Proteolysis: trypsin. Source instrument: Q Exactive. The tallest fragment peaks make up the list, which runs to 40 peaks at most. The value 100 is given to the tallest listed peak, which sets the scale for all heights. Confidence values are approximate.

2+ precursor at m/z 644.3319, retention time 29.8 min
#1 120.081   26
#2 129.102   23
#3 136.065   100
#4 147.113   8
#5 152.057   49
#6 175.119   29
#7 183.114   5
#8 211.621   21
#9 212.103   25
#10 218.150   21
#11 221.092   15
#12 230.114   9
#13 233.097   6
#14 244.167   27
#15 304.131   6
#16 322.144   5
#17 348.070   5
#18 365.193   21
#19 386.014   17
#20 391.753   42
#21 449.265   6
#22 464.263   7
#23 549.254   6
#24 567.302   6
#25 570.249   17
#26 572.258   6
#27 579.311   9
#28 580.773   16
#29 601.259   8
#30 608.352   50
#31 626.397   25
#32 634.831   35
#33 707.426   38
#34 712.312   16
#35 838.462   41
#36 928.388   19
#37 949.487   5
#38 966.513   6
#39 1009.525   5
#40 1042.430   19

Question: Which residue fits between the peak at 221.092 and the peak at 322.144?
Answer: A residue mass of 101.048, that of threonine (T), matches the observed gap of 101.052.

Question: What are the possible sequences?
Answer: YGTQMVGGIHPK
Posterior probability: 99%
Other contenders: none

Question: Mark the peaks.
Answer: y1 at 147.113, y2 at 244.167, y6 at 608.352, y7 at 707.426, y8 at 838.462, y9 at 966.513, b2 at 221.092, b3 at 322.144, y1-H2O at 129.102, y9-NH3 at 949.487, b3-H2O at 304.131, internal GGIH at 365.193

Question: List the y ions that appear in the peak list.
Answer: y1, y2, y6, y7, y8 and y9.